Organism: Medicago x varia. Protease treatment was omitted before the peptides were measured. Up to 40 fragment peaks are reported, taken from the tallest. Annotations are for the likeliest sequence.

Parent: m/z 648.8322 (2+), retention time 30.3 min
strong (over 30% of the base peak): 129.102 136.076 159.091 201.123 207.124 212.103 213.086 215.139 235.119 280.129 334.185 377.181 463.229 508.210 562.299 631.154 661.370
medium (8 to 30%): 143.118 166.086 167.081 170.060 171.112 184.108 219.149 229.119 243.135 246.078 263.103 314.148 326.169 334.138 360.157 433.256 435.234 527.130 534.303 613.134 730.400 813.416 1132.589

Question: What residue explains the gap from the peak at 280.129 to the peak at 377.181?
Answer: Observed difference: 97.052. Matching residue: proline (P). Residue mass: 97.053.

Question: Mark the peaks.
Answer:
166.086,y1+
280.129,y2+
377.181,y3+
229.119,b2+
326.169,b3+
463.229,b4+
562.299,b5+
661.370,b6+
263.103,y2-NH3+
360.157,y3-NH3+
201.123,a2+
435.234,a4+
534.303,a5+
334.185,internal PHV
433.256,internal PHVV

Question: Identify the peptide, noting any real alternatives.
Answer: DLPHVVSTAPNF (99%)

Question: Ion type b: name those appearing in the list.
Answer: b2, b3, b4, b5 and b6.